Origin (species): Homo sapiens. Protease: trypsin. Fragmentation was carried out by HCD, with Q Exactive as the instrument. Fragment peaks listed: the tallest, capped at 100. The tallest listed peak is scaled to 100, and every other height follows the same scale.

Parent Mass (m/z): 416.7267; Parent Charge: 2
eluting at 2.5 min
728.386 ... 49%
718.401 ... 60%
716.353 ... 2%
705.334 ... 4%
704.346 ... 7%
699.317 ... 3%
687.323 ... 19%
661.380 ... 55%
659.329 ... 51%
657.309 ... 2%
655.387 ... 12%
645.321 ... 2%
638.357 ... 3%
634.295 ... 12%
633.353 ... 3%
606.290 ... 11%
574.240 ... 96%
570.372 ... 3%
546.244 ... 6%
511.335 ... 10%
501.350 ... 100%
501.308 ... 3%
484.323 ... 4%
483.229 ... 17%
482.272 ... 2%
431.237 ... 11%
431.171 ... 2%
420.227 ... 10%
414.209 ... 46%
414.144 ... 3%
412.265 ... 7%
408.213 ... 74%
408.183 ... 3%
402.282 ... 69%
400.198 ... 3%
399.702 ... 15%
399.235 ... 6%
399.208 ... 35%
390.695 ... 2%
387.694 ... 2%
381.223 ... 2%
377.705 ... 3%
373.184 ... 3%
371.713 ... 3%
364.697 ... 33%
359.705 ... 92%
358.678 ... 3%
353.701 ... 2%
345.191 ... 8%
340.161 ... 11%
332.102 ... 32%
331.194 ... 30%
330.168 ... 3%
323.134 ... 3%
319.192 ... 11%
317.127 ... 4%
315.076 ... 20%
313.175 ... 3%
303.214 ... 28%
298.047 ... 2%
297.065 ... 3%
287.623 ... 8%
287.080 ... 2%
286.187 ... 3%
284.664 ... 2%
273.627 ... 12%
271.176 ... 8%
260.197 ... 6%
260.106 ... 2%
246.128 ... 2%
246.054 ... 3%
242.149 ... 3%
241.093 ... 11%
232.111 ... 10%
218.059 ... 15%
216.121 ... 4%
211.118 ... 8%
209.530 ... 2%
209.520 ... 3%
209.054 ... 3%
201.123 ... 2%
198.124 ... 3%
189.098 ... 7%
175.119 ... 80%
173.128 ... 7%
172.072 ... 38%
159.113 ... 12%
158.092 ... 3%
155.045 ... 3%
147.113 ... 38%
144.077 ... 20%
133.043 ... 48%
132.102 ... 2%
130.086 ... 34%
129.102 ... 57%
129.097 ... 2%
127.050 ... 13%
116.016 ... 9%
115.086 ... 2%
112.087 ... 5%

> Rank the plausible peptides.
#1 NGC(+57.02)VVKR | 0.99

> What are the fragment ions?
112.087 is imm. R-NH3 | 133.043 is imm. C(cam) | 144.077 is a2 | 155.045 is b2-NH3 | 158.092 is y1-NH3 | 172.072 is b2 | 175.119 is y1 | 218.059 is internal GC(+57.02) | 232.111 is internal C(+57.02)V-CO | 260.106 is internal C(+57.02)V | 286.187 is y2-NH3 | 303.214 is y2 | 315.076 is b3-NH3 | 317.127 is internal GC(+57.02)V | 331.194 is y5 2+ | 332.102 is b3 | 359.705 is y6 2+ | 402.282 is y3 | 408.213 is parent-NH3 2+ | 414.144 is b4-NH3 | 431.171 is b4 | 484.323 is y4-NH3 | 501.350 is y4 | 661.380 is y5 | 718.401 is y6